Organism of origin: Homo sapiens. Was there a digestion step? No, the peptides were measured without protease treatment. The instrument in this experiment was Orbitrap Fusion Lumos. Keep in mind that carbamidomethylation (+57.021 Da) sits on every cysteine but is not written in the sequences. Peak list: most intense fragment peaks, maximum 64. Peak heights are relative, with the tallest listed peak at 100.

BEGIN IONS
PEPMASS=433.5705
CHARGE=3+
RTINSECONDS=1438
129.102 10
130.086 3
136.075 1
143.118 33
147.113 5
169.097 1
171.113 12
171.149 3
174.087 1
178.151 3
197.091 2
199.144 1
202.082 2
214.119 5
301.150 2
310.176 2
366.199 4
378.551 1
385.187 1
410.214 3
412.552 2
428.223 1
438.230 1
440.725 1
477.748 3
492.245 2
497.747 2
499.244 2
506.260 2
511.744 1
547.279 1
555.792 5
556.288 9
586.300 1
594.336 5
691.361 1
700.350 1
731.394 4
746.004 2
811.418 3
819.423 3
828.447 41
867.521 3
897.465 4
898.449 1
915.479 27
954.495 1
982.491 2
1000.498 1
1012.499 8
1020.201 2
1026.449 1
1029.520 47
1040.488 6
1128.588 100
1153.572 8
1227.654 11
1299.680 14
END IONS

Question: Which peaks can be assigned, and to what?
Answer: 1128.588 is y9, 1029.520 is y8, 828.447 is y6, 143.118 is a2, 915.479 is y7, 171.113 is b2, 1227.654 is y10, 129.102 is y1-H2O, 556.288 is y9-NH3++, 1012.499 is y8-NH3, 555.792 is y9-H2O++, 214.119 is VN internal, 147.113 is y1, 594.336 is y4, 731.394 is y5, 897.465 is y7-H2O, 366.199 is y5++, 811.418 is y6-NH3, 171.149 is VV-CO internal, 130.086 is y1-NH3, 301.150 is VNS internal, 202.082 is NS internal, 310.176 is y2, 506.260 is y8-H2O++, 898.449 is y7-NH3, 174.087 is NS-CO internal, 136.075 is immonium Y, 438.230 is y3, 199.144 is VV internal

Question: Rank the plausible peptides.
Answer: AVVNSPHRQYK
Confidence: firm, 99%

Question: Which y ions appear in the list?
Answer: y1, y2, y3, y4, y5, y6, y7, y8, y9 and y10.

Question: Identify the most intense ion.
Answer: m/z 1128.588 is assigned as y9, that is, the last 9 residues (VNSPHRQYK), charge 1+.

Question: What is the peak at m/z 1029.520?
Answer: It is y8 at m/z 1029.520: the last 8 residues (NSPHRQYK), charge 1+.

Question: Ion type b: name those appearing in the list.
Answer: b2.